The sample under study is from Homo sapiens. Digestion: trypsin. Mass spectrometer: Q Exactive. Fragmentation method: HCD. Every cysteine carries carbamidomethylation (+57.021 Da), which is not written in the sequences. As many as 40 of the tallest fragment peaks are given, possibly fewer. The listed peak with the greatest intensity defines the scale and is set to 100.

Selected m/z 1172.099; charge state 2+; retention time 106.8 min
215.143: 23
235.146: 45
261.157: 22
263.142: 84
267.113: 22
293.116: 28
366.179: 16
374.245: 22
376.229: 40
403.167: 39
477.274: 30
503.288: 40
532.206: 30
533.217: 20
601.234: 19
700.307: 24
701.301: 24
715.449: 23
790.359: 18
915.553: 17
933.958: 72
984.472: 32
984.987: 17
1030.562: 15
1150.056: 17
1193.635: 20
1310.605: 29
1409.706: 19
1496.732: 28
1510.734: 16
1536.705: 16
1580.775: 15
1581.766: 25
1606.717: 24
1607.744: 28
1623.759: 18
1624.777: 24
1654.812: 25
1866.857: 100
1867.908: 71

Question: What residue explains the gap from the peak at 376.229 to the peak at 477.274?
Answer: The distance between the peaks is 101.045, which fits the residue mass of threonine (T), 101.048.

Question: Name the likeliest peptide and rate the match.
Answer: VYLTPDGTSSEYDSILVEINK - confident

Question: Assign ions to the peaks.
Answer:
b2+ 263.142
y17++ 933.958
a2+ 235.146
y4+ 503.288
b3+ 376.229
y18++ 984.472
b4+ 477.274
y13+ 1496.732
EY internal 293.116
y14-NH3+ M+1 1581.766
y15+ 1654.812
y6+ 715.449
y3+ 374.245
y2+ 261.157
y10+ 1193.635
y12+ 1409.706
y8+ 915.553
y14-NH3+ 1580.775
y9+ 1030.562